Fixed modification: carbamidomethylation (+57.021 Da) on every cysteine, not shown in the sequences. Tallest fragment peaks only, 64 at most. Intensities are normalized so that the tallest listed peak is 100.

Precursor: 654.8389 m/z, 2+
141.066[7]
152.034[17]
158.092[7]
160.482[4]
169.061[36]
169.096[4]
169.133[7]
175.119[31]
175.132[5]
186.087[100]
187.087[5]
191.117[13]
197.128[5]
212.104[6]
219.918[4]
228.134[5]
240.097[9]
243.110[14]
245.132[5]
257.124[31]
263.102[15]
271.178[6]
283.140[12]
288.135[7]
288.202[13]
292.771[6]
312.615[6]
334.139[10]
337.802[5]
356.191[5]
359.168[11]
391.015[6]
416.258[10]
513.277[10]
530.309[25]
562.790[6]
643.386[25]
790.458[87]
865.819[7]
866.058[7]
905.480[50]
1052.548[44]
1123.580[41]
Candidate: GQAFDFLNQLR
Probability correct: 99%
Modified residues: none | Elemental formula: C59H89N17O17 | Monoisotopic mass: 1307.6622 Da | Error: +0.8 ppm | Intensity explained: 79% | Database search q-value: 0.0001 | Protein match: Exportin-T (MMYC01_209817, A0A175VT41) | Order taken from the database: G1-Q2
Marked peaks:
158.092: a2
169.061: b2-NH3
175.119: y1
186.087: b2
228.134: int. LN
240.097: b3-NH3
243.110: int. NQ
257.124: b3
263.102: int. FD
271.178: y2-NH3
288.202: y2
334.139: int. AFD
356.191: int. LNQ
416.258: y3
513.277: y4-NH3
530.309: y4
643.386: y5
790.458: y6
905.480: y7
1052.548: y8
1123.580: y9

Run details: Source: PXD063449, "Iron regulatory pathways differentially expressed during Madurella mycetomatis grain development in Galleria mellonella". The sample was taken from Madurella mycetomatis. Madurella mycetomatis grain formation was studied in a Galleria mellonella larval infection model by transcriptomics. Conditions of this sample: strain: MM55; material: mycelia; treatment: iron limitation; time: 7 days; medium: iron-deplete yeast nitrogen base with glucose and glutamine, pH 6.5; extract: SDS lysate, FASP tryptic digest. The peptides result from digestion with trypsin. Precursors were fragmented using HCD; instrument: Q Exactive.